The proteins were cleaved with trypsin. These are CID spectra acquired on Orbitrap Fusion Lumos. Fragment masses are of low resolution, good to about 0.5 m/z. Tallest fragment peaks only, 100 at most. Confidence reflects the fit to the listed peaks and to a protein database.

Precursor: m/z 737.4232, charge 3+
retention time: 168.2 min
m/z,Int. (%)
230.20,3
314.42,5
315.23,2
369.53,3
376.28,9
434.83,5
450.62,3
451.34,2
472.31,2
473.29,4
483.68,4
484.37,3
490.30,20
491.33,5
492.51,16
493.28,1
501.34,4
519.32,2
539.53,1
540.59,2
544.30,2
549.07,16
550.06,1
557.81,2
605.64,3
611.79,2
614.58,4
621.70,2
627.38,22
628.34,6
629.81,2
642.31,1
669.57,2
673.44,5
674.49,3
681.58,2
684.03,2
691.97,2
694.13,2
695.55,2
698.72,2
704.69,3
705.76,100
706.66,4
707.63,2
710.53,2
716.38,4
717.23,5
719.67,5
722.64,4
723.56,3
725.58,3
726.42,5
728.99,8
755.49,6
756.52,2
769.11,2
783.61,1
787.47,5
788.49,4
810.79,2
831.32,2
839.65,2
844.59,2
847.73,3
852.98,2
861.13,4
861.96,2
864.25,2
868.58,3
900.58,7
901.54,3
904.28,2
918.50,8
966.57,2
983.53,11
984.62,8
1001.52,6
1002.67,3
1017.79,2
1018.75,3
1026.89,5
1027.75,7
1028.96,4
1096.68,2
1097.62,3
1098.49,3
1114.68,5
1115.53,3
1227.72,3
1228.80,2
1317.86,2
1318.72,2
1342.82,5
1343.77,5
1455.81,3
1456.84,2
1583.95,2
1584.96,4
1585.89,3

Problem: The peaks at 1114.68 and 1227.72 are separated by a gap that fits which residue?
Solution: A residue mass of 113.08, that of leucine or isoleucine (L/I), matches the observed gap of 113.04.

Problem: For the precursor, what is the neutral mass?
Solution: 2209.248 Da = 3 × (m/z − 1.00728).

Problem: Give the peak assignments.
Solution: 627.38 [y3]; 490.30 [y2]; 492.51 [y6++ or b7-H2O++]; 549.07 [y7++ or b8-H2O++]; 983.53 [y6 or b7-H2O]; 376.28 [y1]; 900.58 [b6]; 1001.52 [b7]; 628.34 [y3 13C]; 755.49 [y4]; 1114.68 [b8]; 1342.82 [b10]; 787.47 [b5]; 673.44 [b4]; 1343.77 [b10 13C]; 434.83 [y5++]; 491.33 [y2 13C]; 861.13 [b13++]; 473.29 [y2-NH3]; 501.34 [b7++]; 614.58 [b9++]; 901.54 [b6 13C]; 1115.53 [b8 13C]; 1097.62 [b8-NH3]; 1227.72 [b9]; 868.58 [y5]; 1002.67 [b7 13C]; 1455.81 [b11]; 674.49 [b4 13C]; 1098.49 [b8-NH3 13C]; 966.57 [y6-NH3]; 756.52 [y4 13C]; 1228.80 [b9 13C]; 1456.84 [b11 13C]; 1583.95 [b12]

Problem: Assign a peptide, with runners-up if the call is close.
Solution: [+229.1629]-SNLENLTLLDLQHNK[+229.1629]
Assignment confidence: 0.99

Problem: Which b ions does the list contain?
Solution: b4, b5, b6, b7, b8, b9, b10, b11, b12 and b13.